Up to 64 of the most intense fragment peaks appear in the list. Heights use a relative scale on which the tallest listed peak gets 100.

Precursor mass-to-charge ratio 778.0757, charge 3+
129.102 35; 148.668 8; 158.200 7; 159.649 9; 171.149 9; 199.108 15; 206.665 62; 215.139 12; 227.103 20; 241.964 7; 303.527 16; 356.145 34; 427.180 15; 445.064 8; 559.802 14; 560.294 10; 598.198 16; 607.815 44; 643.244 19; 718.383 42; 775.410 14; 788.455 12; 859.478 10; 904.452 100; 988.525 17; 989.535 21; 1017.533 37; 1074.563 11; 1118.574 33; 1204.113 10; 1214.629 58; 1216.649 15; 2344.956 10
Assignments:
- y7, 788.455
- y8, 859.478
- y9, 988.525
- y11, 1214.629
- y11++, 607.815
- b6, 718.383
- b7, 775.410
- b8, 904.452
- b9, 1017.533
- b10, 1118.574
- b10++, 559.802
- y1-H2O, 129.102
- a9, 989.535
- TP internal, 199.108
- IT internal, 215.139
- PE internal, 227.103
- PEE internal, 356.145
- PEEA internal, 427.180
ID: FRVVTDGEITPEEALEEAAKK
How sure: 0.90
Other possibilities: none
Modifications: none | Theoretical neutral mass: 2331.1958 Da | Backbone bonds with an ion: 8 of 20 | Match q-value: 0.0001 | Source protein: DNA-directed RNA polymerase subunit Rpo11 (rpo11, Q8U4N1) | Residues: 57-77 | Protein's organism: Pyrococcus furiosus | Stretches of unproven order: F1-D6, P11-E12, L15-K21

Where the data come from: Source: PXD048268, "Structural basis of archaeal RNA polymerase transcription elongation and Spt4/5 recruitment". Source organism: Pyrococcus furiosus. Experimental condition: material: His-tag affinity eluate from cell lysate; genotype: His-tagged rpoD (RNA polymerase subunit D); treatment: pulldown bait: His-tagged RNA polymerase; time: 12 hours growth; medium: half-strength SME with yeast extract, peptone, pyruvate; setting: 95 °C, anaerobic. Digestion was done with trypsin. Data acquired on Q Exactive HF.